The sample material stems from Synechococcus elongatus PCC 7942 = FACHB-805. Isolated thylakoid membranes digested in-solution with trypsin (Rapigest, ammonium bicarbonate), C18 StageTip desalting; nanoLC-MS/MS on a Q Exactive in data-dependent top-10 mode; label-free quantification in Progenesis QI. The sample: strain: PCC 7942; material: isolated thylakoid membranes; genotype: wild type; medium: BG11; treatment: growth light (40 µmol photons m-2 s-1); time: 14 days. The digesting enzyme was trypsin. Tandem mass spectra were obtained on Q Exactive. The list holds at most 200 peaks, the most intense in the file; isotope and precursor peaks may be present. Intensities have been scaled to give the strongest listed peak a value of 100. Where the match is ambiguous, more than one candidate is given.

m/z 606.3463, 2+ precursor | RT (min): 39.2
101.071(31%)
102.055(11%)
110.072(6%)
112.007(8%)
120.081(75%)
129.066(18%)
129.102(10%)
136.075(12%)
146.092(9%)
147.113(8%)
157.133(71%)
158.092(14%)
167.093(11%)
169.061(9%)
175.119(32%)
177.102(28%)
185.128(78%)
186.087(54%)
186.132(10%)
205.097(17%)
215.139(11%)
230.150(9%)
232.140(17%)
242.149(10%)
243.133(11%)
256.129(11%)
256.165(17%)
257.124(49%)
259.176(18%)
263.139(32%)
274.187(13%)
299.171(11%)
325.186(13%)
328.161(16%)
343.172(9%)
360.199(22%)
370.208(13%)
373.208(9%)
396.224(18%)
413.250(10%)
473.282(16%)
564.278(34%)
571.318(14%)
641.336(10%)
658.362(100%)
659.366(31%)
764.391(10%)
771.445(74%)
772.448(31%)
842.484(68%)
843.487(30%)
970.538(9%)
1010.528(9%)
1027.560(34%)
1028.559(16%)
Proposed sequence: LAGQALGQLQGR (prob. 99%)
Modifications: none | Monoisotopic mass: 1210.6782 Da | Share of listed intensity explained: 67% | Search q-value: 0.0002 | Residues the ladder does not order: L1-A2, G7-Q8
Peak annotations: imm(Q) 101.07; internal AG 129.07; a2 157.13; y1-NH3 158.09; y1 175.12; b2 185.13; internal GQ 186.09; b2+i 186.13; y2 232.14; b3 242.15; internal AGQ 257.12; internal LGQ 299.17; internal AGQA 328.16; y3-NH3 343.17; y3 360.20; b4 370.21; y4 473.28; y6-NH3 641.34; y6 658.36; y6+i 659.37; y7 771.45; y7+i 772.45; y8 842.48; y8+i 843.49; y9 970.54; y10-NH3 1010.53; y10 1027.56; y10+i 1028.56